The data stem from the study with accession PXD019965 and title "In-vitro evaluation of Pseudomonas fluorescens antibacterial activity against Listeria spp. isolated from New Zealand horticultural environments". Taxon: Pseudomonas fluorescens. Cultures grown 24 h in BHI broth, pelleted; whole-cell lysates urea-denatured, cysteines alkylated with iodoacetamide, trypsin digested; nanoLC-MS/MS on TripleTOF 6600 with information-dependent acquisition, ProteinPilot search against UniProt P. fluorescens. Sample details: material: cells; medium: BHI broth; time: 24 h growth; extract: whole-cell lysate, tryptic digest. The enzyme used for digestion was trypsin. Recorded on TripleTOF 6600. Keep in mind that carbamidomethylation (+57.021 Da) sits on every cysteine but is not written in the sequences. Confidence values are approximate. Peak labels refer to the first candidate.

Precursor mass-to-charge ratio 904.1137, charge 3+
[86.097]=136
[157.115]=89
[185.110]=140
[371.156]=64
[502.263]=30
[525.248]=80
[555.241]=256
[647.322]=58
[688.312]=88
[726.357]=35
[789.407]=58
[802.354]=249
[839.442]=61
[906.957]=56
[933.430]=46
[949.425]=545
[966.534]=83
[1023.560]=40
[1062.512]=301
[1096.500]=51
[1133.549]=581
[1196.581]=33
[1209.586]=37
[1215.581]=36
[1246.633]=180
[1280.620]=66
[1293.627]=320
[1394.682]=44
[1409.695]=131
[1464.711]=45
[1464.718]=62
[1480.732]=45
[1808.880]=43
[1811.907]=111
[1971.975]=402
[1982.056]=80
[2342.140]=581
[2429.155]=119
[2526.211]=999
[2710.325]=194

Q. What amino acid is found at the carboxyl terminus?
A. Lysine (K)

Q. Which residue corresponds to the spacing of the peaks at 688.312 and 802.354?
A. That is a gap of 114.042, so it matches asparagine (N) (residue mass 114.043).

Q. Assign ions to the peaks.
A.
ion	m/z
y4	525.248
y5 +Y	688.312
y6 +N	802.354
y7 +F	949.425
y8 +L	1062.512
y9 +A	1133.549
y10 +I	1246.633
y11 +Y	1409.695
y12 +A	1480.732
y17	1971.975
y21	2342.140
y22 +S	2429.155
y23 +P	2526.211
b15	1464.711
b16^2 +I	789.407
prec	2710.325
internal PTGD	371.156
internal PSPTGD	555.241
imm(L/I)	86.097

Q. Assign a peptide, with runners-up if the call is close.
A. IAPSPTGDPHVGTAYIALFNYCFAK
Probability: 99%

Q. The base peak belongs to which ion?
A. The signal at m/z 2526.211 is annotated y23: the last 23 residues (PSPTGDPHVGTAYIALFNYCFAK), charge 1+.

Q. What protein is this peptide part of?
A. Glutamate--tRNA ligase (gltX, Q3KF35), residues 8 to 32.

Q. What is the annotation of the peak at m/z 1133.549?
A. The peak at m/z 1133.549 belongs to y9, i.e. the last 9 residues (ALFNYCFAK), charge 1+.

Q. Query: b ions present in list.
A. b15 and b16.